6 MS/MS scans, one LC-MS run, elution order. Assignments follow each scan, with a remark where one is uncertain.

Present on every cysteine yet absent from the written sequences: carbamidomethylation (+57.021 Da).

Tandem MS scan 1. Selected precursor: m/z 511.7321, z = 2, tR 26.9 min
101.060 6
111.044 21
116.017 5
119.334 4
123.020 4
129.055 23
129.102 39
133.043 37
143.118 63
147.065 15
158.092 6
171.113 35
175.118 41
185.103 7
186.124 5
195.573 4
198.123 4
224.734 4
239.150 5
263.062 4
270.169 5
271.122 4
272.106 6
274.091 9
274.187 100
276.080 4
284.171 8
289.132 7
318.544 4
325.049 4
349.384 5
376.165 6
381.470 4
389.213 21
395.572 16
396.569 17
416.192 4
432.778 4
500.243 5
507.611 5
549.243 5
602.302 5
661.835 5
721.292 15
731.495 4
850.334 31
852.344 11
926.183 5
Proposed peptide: not identified
Neutral mass: 1021.450 Da

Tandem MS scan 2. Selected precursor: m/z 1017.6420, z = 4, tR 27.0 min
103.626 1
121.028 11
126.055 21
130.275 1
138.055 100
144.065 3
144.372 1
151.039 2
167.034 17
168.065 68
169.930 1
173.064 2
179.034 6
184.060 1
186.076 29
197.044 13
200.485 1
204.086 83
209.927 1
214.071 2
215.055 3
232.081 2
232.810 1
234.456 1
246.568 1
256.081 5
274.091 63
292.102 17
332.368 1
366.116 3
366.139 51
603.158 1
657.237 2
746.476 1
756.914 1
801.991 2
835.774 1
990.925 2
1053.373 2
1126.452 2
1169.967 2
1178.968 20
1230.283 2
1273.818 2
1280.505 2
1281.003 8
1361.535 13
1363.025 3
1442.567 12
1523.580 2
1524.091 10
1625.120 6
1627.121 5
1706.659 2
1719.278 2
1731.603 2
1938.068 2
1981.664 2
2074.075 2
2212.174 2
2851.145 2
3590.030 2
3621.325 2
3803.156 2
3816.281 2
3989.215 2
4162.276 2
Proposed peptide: unidentified
Neutral mass: 4066.539 Da

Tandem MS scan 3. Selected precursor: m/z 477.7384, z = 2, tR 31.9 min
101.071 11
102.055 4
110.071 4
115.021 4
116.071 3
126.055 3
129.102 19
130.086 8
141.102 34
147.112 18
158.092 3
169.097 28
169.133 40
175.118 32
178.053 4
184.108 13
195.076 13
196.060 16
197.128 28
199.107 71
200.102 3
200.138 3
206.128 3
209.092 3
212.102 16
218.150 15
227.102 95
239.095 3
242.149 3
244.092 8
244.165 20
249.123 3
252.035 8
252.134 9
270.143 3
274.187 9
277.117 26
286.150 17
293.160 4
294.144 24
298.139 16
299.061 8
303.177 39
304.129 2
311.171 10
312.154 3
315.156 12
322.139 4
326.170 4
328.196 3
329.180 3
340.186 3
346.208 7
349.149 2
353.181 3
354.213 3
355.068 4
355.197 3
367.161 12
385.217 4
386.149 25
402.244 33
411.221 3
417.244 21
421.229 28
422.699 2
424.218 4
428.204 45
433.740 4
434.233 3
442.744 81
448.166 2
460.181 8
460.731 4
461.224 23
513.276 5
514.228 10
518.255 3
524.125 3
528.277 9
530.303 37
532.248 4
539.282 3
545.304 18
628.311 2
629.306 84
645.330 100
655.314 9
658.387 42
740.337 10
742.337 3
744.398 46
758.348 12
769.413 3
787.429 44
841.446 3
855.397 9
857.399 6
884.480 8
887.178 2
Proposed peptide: not identified
Neutral mass: 953.462 Da
Seems to contain ions of: NPVDQVQR (2+, m/z 478.25): 175.118 y1; 212.102 b2; 303.177 y2; 311.171 b3; 402.244 y3; 530.303 y4; 645.330 y5; 744.398 y6

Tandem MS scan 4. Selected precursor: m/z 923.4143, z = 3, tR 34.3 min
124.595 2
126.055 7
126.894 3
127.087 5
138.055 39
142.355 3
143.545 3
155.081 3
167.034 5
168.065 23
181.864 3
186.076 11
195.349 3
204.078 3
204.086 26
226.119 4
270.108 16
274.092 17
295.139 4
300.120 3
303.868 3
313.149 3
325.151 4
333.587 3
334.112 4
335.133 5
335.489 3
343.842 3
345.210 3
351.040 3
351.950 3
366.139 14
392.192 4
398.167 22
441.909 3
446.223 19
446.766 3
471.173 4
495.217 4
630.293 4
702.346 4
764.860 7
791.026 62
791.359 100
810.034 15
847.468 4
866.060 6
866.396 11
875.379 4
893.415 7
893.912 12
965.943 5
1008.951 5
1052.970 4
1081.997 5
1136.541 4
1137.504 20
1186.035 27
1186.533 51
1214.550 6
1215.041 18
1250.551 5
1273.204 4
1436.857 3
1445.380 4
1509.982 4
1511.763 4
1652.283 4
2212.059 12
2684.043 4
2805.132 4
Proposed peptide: unidentified
Neutral mass: 2767.221 Da

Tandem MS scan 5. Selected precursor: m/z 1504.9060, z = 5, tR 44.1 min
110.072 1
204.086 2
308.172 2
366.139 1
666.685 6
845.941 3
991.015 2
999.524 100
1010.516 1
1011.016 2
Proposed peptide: none found
Neutral mass: 7519.494 Da

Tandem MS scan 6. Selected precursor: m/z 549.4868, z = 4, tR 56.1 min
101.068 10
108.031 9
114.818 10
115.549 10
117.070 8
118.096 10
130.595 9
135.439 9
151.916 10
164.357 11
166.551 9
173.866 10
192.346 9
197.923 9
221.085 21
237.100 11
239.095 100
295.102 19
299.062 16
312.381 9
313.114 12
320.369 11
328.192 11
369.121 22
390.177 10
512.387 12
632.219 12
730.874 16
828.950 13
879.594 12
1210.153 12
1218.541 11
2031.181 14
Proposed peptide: not identified
Neutral mass: 2193.918 Da

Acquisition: The material is from Equus caballus. The study compares the protein composition and the site-specific N-glycosylation of four commercial pregnant mare serum gonadotropin (equine chorionic gonadotropin) products by proteomics. Each product is one run, analysed for protein identification and glycopeptides. Recorded for this sample: material: pregnant mare serum gonadotropin product; product: company D. Cleaved with trypsin. Data were collected on Q Exactive.